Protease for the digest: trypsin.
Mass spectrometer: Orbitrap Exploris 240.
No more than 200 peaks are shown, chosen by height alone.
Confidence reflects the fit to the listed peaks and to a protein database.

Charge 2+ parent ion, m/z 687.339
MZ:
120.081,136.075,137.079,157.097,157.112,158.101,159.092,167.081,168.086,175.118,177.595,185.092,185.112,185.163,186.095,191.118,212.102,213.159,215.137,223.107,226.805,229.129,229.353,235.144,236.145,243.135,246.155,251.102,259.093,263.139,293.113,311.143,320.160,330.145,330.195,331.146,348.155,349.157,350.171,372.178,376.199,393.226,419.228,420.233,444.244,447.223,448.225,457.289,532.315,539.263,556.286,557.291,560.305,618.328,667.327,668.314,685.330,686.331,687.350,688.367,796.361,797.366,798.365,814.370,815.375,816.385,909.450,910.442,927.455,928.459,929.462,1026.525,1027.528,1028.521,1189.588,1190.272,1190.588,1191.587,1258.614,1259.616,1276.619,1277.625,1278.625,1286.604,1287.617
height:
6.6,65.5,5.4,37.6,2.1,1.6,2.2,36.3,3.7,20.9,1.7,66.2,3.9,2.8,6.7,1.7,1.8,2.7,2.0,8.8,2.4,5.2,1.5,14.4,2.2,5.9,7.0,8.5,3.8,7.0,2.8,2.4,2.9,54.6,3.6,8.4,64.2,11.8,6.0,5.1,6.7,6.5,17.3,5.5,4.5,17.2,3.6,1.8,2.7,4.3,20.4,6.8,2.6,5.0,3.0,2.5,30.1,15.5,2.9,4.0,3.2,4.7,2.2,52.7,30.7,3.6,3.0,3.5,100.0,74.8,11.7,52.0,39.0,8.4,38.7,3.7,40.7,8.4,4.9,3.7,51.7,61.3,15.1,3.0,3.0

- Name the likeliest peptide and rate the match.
  PSYVLEEYFAR (prob. 99%)

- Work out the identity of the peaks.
  927.46 -> y7; 928.46 -> y7 iso1; 185.09 -> b2; 136.08 -> imm Y; 348.16 -> b3; 1277.63 -> y10 iso1; 330.15 -> b3-H2O; 814.37 -> y6; 1026.53 -> y8; 1276.62 -> y10; 1190.59 -> y9 iso1; 1027.53 -> y8 iso1; 1189.59 -> y9; 157.10 -> a2; 167.08 -> b2-H2O; 815.38 -> y6 iso1; 685.33 -> y5; 175.12 -> y1; 556.29 -> y4; 419.23 -> a4; 447.22 -> b4; 686.33 -> y5 iso1; 1278.63 -> y10 iso2; 235.14 -> internal YV-CO; 349.16 -> b3 iso1; 929.46 -> y7 iso2; 223.11 -> internal SY-CO; 251.10 -> internal SY; 331.15 -> b3-H2O iso1; 1191.59 -> y9 iso2; 246.16 -> y2; 263.14 -> internal YV; 557.29 -> y4 iso1; 376.20 -> y3-NH3; 186.10 -> b2 iso1; 120.08 -> imm F; 393.23 -> y3; 350.17 -> internal SYV; 243.14 -> internal LE; 420.23 -> a4 iso1; 137.08 -> imm Y iso1; 229.13 -> y2-NH3; 372.18 -> internal LEE; 1258.61 -> y10-H2O; 539.26 -> y4-NH3; 259.09 -> internal EE; 1259.62 -> y10-H2O iso1; 168.09 -> b2-H2O iso1; 816.39 -> y6 iso2; 448.23 -> b4 iso1; 796.36 -> y6-H2O; 909.45 -> y7-H2O; 320.16 -> a3; 185.16 -> internal VL-CO; 293.11 -> internal EY; 213.16 -> internal VL; 532.32 -> a5; 560.31 -> b5; 215.14 -> internal LE-CO; 158.10 -> a2 iso1

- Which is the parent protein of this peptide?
  Salicylic acid-binding 2 (OLEA9_A038228, A0A8S0U4K2), residues 117 to 127 (not unique: other genes encoding it, 2).